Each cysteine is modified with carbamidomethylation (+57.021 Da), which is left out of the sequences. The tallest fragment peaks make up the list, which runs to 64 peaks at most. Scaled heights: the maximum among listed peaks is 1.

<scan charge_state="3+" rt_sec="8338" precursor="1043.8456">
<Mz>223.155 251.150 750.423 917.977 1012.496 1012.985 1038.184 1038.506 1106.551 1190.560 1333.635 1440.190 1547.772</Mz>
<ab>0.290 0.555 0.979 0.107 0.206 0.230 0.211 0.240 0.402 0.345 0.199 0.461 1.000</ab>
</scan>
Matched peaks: [(750.423, "y6"), (251.150, "b2"), (1440.190, "y26++"), (1106.551, "y10"), (1190.560, "b22++"), (223.155, "a2"), (1038.184, "parent-NH3+++"), (1012.496, "b18++"), (1333.635, "y24++")]
Top hit: HLNVFEGEQVNRGEVISDGPSDPHDILR (60%)
Neutral mass: 3128.515 Da

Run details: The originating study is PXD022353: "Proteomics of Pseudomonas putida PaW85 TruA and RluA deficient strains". The sample originates from Pseudomonas putida KT2440. The sample: strain: PaW85 (KT2440 isogenic); material: whole cells; genotype: rluA deletion; medium: M9 glucose + casamino acids; time: mid-log phase. Peptides were generated by digestion with trypsin. Acquisition instrument: LTQ Orbitrap XL.